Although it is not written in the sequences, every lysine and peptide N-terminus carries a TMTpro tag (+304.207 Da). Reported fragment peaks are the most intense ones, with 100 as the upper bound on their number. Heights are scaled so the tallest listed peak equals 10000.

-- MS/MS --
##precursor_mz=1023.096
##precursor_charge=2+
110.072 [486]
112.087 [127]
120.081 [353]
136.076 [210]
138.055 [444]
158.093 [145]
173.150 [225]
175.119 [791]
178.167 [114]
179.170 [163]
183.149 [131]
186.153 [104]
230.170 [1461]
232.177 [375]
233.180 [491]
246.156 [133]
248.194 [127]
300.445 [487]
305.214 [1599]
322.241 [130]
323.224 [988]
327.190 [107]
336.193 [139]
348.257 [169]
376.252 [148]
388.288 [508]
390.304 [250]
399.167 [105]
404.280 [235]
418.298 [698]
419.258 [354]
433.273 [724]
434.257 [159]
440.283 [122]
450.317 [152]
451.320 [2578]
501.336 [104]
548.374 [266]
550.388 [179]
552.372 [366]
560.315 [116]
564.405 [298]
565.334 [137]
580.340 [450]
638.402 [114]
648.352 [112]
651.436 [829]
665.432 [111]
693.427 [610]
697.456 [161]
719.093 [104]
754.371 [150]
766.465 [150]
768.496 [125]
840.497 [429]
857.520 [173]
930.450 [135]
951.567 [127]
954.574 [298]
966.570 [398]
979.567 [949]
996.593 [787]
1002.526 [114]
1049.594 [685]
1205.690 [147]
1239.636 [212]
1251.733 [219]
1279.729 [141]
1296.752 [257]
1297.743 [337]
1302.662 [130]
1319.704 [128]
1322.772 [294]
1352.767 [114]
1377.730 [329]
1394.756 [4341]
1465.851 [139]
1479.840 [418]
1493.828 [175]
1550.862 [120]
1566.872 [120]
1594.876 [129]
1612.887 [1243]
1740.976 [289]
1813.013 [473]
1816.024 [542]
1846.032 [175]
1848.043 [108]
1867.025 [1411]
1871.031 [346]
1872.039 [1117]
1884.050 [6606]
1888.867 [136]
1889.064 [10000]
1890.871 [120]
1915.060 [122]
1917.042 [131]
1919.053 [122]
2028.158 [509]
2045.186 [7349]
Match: QFLFRPWDVTK
Assignment confidence: high, 99%
Elemental formula: C86[13C]14H151N19[15N]4O22; Explained intensity: 38%; Bond coverage: 9 of 10; Protein match: Ubiquitin-like modifier-activating enzyme 1 (UBA1, P22314); Neutral mass: 2044.177 Da; Stretches of unproven order: P6-W7
Annotated peaks: 112.087 imm R-NH3, 120.081 imm F, 305.214 tag ion, 399.167 int. PWD, 433.273 b1, 451.320 y1, 552.372 y2, 580.340 b2, 651.436 y3, 665.432 a3, 693.427 b3, 766.465 y4, 840.497 b4, 979.567 b5-NH3, 996.593 b5, 1049.594 y6, 1205.690 y7, 1251.733 a7, 1279.729 b7, 1352.767 y8, 1377.730 b8-NH3, 1394.756 b8, 1465.851 y9, 1493.828 b9, 1566.872 a10, 1594.876 b10, 2045.186 p

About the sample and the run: Sample organism: Homo sapiens. The digesting enzyme was trypsin. Acquisition instrument: Q Exactive HF-X. The peak lists were processed by MaxQuant, which moves fragments of known charge to their 1+ m/z.